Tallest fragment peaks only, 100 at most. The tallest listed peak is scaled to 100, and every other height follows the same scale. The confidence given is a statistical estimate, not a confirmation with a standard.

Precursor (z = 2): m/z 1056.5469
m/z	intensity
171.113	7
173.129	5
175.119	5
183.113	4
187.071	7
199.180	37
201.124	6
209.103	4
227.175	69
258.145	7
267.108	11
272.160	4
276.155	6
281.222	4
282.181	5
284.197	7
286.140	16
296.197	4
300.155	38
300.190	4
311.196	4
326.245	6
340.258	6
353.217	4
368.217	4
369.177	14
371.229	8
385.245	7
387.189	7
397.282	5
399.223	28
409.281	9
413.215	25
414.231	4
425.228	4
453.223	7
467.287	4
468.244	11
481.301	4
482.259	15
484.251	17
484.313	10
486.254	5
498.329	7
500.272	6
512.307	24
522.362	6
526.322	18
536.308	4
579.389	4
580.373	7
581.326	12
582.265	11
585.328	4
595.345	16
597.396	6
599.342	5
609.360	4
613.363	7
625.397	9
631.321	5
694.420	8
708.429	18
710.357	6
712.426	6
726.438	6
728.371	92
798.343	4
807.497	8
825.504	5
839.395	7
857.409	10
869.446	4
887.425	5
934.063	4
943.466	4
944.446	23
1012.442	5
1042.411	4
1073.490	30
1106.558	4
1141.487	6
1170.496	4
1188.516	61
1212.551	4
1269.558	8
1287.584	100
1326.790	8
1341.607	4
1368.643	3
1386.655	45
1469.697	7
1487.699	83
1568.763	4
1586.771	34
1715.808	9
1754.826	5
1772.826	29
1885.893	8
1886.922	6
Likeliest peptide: ILIGEVTVVDESEPFAHEK
Reliability: 0.99
PTMs: none | Elemental formula: C95H150N22O32 | Precursor error: +0.3 ppm | Share of listed intensity explained: 76% | Bond coverage: 16 of 18 | Neutral mass: 2111.079 Da
Fragment ions: y2 276.16, y3 413.22, y4 484.25, y5 631.32, y6 728.37, y7 857.41, y8 944.45, y9 1073.49, y10 1188.52, y11 1287.58, y12 1386.66, y13 1487.70, y14 1586.77, y15 1715.81, y16 1772.83, y17(2+) 943.47, b2 227.18, b3 340.26, b4 397.28, b5 526.32, b6 625.40, b7 726.44, b8 825.50, y2-H2O 258.15, y6-H2O 710.36, y7-H2O 839.40, y10-H2O 1170.50, y11-H2O 1269.56, y12-H2O 1368.64, y13-H2O 1469.70, y14-H2O 1568.76, y16-H2O 1754.83, b7-H2O 708.43, b8-H2O 807.50, a2 199.18, a5 498.33, a6 597.40, IG internal 171.11, VT-CO internal 173.13, VT-H2O internal 183.11, GE internal 187.07, VT internal 201.12, AH internal 209.10, HE internal 267.11, VTV-H2O internal 282.18, LIG internal 284.20, GEV internal 286.14, IGE internal 300.16, VTV internal 300.19, GEVT internal 387.19, IGEV internal 399.22, PFAH internal 453.22, PFAHE internal 582.27

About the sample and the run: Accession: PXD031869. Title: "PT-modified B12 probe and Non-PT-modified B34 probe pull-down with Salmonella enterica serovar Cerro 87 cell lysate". The material is from Salmonella enterica subsp. enterica serovar Cerro. Streptavidin bead pull-down with biotinylated DNA probes, SDS-PAGE, in-gel trypsin digestion, Strata X desalting, nano-LC C18 (44 min gradient), Q Exactive HCD MS/MS, Mascot search. Conditions of this sample: strain: Cerro 87; material: cell lysate pull-down; medium: LB; treatment: PT-modified DNA probe B12 pull-down. Proteolytic enzyme: trypsin. Source instrument: Q Exactive.